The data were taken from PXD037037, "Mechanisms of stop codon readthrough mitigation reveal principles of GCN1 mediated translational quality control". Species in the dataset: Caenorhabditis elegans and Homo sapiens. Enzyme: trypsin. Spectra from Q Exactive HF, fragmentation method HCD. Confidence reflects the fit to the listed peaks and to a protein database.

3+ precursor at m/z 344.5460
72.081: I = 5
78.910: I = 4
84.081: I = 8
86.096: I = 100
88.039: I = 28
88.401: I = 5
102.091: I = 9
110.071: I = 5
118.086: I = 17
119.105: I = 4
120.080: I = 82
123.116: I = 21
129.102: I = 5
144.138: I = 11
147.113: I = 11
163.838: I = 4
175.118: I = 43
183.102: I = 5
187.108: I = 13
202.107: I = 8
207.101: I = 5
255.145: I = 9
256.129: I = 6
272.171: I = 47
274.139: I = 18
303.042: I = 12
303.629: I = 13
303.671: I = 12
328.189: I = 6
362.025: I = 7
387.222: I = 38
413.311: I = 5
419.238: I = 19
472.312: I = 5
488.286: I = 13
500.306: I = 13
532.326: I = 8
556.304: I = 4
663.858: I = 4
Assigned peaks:
175.118	y1
272.171	y2
419.238	y3
532.326	y4
274.139	b2
387.222	b3
500.306	b4
255.145	y2-NH3
256.129	b2-H2O
472.312	a4
86.096	Imm-L/I
120.080	Imm-F
Interpretation: SK[Carboxymethyl]LILFPR
Conf.: 75%
Next best: none close
Neutral mass: 1030.616 Da